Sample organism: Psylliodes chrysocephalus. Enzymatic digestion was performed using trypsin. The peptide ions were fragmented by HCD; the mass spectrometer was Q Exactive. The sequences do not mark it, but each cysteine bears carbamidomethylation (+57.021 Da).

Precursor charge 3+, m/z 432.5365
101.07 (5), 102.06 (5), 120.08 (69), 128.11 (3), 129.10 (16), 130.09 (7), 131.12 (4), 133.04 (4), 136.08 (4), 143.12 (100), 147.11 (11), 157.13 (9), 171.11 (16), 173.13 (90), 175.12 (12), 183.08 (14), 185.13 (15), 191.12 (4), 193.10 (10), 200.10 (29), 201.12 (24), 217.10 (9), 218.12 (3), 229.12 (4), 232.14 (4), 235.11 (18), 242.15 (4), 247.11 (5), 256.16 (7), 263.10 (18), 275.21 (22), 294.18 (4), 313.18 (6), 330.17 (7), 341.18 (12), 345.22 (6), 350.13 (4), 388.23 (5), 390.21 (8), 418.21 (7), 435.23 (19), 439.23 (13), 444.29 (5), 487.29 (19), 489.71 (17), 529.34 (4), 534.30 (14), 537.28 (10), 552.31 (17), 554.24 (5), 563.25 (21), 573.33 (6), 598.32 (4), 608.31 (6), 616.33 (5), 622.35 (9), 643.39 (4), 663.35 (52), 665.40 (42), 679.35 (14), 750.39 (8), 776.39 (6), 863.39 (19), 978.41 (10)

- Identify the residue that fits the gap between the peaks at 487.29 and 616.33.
  Observed difference: 129.04. Matching residue: glutamate (E). Residue mass: 129.04.

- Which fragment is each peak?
  147.11 (y1); 275.21 (y2); 487.29 (y4); 616.33 (y5); 863.39 (y7); 978.41 (y8); 489.71 (y8(2+)); 563.25 (y9(2+)); 171.11 (b2); 129.10 (y1-H2O); 130.09 (y1-NH3); 598.32 (y5-H2O); 554.24 (y9-H2O(2+)); 143.12 (a2); 341.18 (int(PDK)); 350.13 (int(FDS)); 102.06 (E immonium); 120.08 (F immonium); 133.04 (C(cam) immonium)

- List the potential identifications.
  GLFDSCEPDKK
Match confidence: 0.99
Likely also present: LAAAFGASR, charge 2, m/z 432.24; its peaks: 175.12 (y1); 185.13 (b2); 256.16 (b3); 390.21 (y4); 537.28 (y5); 608.31 (y6); 679.35 (y7); 750.39 (y8)